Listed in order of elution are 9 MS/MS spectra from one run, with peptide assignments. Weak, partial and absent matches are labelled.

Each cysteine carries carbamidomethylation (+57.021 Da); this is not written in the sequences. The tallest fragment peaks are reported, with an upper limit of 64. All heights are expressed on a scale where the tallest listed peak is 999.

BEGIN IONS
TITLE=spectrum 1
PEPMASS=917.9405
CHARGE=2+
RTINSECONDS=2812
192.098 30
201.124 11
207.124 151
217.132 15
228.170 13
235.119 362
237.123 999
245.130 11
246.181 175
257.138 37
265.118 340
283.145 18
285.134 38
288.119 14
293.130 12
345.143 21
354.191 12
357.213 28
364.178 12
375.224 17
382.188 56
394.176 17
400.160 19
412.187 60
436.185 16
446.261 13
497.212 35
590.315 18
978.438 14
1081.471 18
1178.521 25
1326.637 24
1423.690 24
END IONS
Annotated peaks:
- int(IS), 201.124
- a2, 237.123
- b2, 265.118
- int(NTE), 345.143
- b3-H2O, 394.176
- b3, 412.187
- y5, 590.315
- y12, 1423.690
Match: TYFVNTEM[Oxidation]SRSQISR
Conf.: 60%
Other candidates: none in contention

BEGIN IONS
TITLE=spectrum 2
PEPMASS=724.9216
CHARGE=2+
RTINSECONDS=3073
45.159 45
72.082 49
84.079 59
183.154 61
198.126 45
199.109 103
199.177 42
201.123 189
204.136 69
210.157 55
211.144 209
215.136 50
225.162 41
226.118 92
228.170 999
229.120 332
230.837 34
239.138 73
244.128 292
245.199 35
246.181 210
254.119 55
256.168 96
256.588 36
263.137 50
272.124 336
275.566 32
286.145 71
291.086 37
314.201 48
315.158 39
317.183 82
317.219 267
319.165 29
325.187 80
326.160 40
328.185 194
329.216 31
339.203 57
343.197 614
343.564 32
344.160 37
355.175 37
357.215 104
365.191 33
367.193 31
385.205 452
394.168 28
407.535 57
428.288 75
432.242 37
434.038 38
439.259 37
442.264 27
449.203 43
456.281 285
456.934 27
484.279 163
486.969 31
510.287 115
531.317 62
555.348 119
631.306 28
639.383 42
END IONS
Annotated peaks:
- imm(V), 72.082
- int(VT), 201.123
- b2-H2O, 210.157
- b2-NH3, 211.144
- b2, 228.170
- int(DL), 229.120
- int(KD), 244.128
- y2, 246.181
- int(VY), 263.137
- y3, 317.219
- b3-H2O, 325.187
- int(DLV), 328.185
- b3, 343.197
- int(KDL), 357.215
- int(VDAV), 385.205
- a4, 428.288
- y4, 432.242
- b4-NH3, 439.259
- int(YVDA), 449.203
- b4, 456.281
- y5, 531.317
- b5, 555.348
Match: VKDLVTVYVDAVK
Conf.: 99%
Other candidates: none in contention
PTMs: none
Molecular formula: C67H113N15O20
Share of listed intensity explained: 66%
Backbone bonds with an ion: 8 of 12

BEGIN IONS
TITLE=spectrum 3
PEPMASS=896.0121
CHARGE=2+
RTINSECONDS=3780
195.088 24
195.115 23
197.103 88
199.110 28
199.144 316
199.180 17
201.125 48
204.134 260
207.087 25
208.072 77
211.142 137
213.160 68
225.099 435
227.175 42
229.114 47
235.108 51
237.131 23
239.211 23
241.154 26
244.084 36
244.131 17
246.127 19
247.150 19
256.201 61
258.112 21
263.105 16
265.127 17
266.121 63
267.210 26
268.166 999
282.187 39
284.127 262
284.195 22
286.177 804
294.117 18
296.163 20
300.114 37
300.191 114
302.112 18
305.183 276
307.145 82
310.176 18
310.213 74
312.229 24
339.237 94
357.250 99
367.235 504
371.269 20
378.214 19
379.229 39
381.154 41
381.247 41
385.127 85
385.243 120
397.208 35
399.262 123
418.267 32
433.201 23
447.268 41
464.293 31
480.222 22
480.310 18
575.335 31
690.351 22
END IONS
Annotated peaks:
- b2, 199.144
- y2, 204.134
- int(VL), 213.160
- b3-H2O, 268.166
- b3, 286.177
- int(SVL), 300.191
- int(DW), 302.112
- y3, 305.183
- int(VLP), 310.213
- a4, 357.250
- b4-H2O, 367.235
- int(HQD), 381.154
- b4, 385.243
- int(VSVL), 399.262
- y4, 418.267
- int(VHQD), 480.222
- int(PIVHQ), 575.335
Match: VVSVLPIVHQDWLTGK
Conf.: 90%
Other candidates: none in contention
PTMs: none
Molecular formula: C84H135N21O22
Share of listed intensity explained: 62%
Backbone bonds with an ion: 6 of 15

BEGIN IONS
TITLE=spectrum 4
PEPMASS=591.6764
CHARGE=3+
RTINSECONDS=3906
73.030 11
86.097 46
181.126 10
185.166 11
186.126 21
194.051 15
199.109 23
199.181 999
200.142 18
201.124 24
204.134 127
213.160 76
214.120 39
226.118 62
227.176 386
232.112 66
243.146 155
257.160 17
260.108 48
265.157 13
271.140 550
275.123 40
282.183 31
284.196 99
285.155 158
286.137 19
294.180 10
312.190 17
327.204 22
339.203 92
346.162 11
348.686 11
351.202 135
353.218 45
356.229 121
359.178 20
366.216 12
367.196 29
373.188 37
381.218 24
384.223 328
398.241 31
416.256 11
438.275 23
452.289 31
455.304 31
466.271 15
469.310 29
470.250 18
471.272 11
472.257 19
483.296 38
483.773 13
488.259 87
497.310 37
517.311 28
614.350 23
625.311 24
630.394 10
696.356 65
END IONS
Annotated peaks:
- imm(L/I), 86.097
- int(VL-CO), 185.166
- a2, 199.181
- y2, 204.134
- int(VL), 213.160
- int(NV), 214.120
- b2, 227.176
- int(VC-CO), 232.112
- int(VC), 260.108
- int(GNV), 271.140
- b3, 284.196
- int(LGN), 285.155
- int(NVL), 327.204
- y3, 351.202
- int(LVC), 373.188
- b4-NH3, 381.218
- int(LGNV), 384.223
- b4, 398.241
- a5, 469.310
- int(VLVC), 472.257
- b5, 497.310
Match: LLGNVLVCVLARNFGK
Conf.: 85%
Other candidates: none in contention
PTMs: only the fixed ones
Molecular formula: C80H137N23O20S
Share of listed intensity explained: 72%
Backbone bonds with an ion: 6 of 15

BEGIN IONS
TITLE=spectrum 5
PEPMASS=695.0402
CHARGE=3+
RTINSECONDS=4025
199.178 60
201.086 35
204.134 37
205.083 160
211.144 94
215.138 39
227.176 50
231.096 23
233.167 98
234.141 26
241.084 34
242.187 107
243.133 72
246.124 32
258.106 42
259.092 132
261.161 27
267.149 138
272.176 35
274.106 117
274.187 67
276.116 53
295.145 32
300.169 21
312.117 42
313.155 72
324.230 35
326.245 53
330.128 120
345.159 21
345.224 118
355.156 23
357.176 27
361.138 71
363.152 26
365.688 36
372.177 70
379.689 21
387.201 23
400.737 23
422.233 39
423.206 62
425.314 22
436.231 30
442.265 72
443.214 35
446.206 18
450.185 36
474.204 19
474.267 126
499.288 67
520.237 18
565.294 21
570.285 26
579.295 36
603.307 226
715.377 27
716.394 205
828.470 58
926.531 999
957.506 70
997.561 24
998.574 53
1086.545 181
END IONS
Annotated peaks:
- int(LL-CO), 199.178
- int(EA), 201.086
- int(PL), 211.144
- int(LE-CO), 215.138
- int(LL), 227.176
- int(EE-CO), 231.096
- int(EE-H2O), 241.084
- b2, 242.187
- int(LE), 243.133
- int(EE), 259.092
- int(WL-CO), 272.176
- y2, 274.187
- int(WL), 300.169
- int(EEA-H2O), 312.117
- int(PLL), 324.230
- int(EEA), 330.128
- y3, 345.224
- int(LEE), 372.177
- int(SWL), 387.201
- b4, 442.265
- int(LEEA), 443.214
- y4, 474.267
- y9++, 499.288
- b10-H2O++, 570.285
- b10++, 579.295
- y5, 603.307
- b6, 715.377
- y6, 716.394
- b7, 828.470
- y8, 926.531
- b8, 957.506
- y9, 997.561
- b9, 1086.545
Match: LKEASWLEEAPLLEEAVR
Conf.: 99%
Other candidates: none in contention
PTMs: none
Molecular formula: C94H151N23O30
Share of listed intensity explained: 70%
Backbone bonds with an ion: 12 of 17

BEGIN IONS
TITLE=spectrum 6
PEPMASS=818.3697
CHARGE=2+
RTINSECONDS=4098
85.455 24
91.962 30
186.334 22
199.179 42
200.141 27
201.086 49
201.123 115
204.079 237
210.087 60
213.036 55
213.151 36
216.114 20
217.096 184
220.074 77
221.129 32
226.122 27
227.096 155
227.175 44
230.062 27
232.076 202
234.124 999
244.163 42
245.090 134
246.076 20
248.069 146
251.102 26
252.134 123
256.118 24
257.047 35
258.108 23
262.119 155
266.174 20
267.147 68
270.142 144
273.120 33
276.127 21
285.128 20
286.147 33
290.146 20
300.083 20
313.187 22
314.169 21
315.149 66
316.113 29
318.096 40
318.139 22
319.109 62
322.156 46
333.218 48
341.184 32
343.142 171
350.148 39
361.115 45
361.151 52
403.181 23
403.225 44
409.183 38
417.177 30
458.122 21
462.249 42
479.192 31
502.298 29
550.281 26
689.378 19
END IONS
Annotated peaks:
- a2, 234.124
- b2-NH3, 245.090
- b2, 262.119
- y3, 333.218
- b3, 409.183
- y4, 462.249
- int(YWE), 479.192
Match: NFFDDSVYWEVSK
Conf.: 90%
Other candidates: none in contention
PTMs: none
Molecular formula: C77H102N16O24
Share of listed intensity explained: 32%
Backbone bonds with an ion: 4 of 12

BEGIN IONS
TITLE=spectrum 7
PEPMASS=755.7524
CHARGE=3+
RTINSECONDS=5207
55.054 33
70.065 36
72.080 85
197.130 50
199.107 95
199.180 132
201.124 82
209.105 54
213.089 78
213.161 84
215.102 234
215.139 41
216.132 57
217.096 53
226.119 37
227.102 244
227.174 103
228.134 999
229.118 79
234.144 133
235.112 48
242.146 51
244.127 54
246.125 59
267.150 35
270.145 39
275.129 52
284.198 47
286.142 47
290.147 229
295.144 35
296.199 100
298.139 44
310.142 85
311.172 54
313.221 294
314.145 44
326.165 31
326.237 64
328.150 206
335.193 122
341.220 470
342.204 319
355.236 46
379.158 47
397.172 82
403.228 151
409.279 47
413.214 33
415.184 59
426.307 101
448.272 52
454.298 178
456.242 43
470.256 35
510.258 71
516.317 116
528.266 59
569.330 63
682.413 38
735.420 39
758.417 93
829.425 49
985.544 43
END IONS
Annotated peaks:
- imm(P), 70.065
- imm(V), 72.080
- b3, 228.134
- int(AVL), 284.198
- y2, 290.147
- int(PET-H2O), 310.142
- a4, 313.221
- int(ANQ), 314.145
- int(PET), 328.150
- b4, 341.220
- int(LLD), 342.204
- int(QLL), 355.236
- y3, 403.228
- int(VANQ), 413.214
- int(PETS), 415.184
- a5, 426.307
- b5, 454.298
- y4, 516.317
- int(PETSL), 528.266
- b6, 569.330
- b7, 682.413
- y6, 758.417
- y9, 985.544
Match: GAVLLDLPETSLAGVANQLLDR
Conf.: 90%
Other candidates: none in contention
PTMs: none
Molecular formula: C99H169N27O33
Share of listed intensity explained: 57%
Backbone bonds with an ion: 10 of 21

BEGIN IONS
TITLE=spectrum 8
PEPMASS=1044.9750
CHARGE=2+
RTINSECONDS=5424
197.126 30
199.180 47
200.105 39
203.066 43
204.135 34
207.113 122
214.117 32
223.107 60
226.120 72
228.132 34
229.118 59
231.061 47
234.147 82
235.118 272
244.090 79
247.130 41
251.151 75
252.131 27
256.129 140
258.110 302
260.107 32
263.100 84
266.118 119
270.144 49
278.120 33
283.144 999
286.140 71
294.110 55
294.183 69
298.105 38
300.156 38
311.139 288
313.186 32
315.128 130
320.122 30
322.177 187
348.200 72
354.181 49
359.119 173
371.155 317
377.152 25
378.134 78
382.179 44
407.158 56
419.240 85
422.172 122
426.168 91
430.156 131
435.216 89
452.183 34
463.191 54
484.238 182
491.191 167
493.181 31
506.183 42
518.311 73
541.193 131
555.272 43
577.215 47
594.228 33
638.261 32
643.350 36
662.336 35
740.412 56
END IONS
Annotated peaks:
- y2, 223.107
- a2, 283.144
- b2, 311.139
- int(DQA), 315.128
- y3, 322.177
- int(DDQ), 359.119
- int(PHLA), 419.240
- b3, 426.168
- int(DDQA), 430.156
- int(PHLAV), 518.311
- b4, 541.193
- y6, 643.350
- y7, 740.412
Match: YFDDQAFWEFPHLAVGF
Conf.: 90%
Other candidates: none in contention
PTMs: none
Molecular formula: C104H129N21O26
Share of listed intensity explained: 39%
Backbone bonds with an ion: 7 of 16

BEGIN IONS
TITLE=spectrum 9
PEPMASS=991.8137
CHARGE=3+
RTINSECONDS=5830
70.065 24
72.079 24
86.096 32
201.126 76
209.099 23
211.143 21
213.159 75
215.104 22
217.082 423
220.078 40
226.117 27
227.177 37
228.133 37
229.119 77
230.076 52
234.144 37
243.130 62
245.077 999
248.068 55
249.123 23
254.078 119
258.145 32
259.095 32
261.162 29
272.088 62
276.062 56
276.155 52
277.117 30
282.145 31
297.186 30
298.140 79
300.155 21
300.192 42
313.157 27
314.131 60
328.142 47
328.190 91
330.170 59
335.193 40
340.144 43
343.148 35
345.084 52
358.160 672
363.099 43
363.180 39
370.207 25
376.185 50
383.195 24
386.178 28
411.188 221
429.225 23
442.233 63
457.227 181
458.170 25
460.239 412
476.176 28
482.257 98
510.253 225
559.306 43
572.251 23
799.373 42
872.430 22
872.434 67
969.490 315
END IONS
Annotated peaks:
- imm(P), 70.065
- imm(V), 72.079
- imm(L/I), 86.096
- int(LP), 211.143
- int(LV), 213.159
- int(VD), 215.104
- a2, 217.082
- int(NL), 228.133
- int(LD), 229.119
- int(DN), 230.076
- b2, 245.077
- int(CS), 248.068
- int(EF-CO), 249.123
- y2-H2O, 258.145
- int(DC), 276.062
- y2, 276.155
- int(EF), 277.117
- int(PPS), 282.145
- int(SLV), 300.192
- int(PSE), 314.131
- a3, 330.170
- b3-H2O, 340.144
- b3, 358.160
- int(FLD), 376.185
- int(PPSE), 411.188
- y4-H2O, 442.233
- b4, 457.227
- y4, 460.239
- int(PPSEV), 510.253
- y5, 559.306
- b5, 572.251
- b7, 799.373
- y8, 872.434
- y9, 969.490
Match: DELVDNLEEFLDCSLVLPPSEVPSEK
Conf.: 90%
Other candidates: none in contention
PTMs: only the fixed ones
Molecular formula: C130H205N29O48S
Share of listed intensity explained: 78%
Backbone bonds with an ion: 10 of 25

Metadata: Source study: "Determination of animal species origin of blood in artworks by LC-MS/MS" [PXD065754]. Conditions of this sample: extract: tryptic peptide digest. The peptides come from proteins digested with trypsin. Spectrometer: timsTOF HT.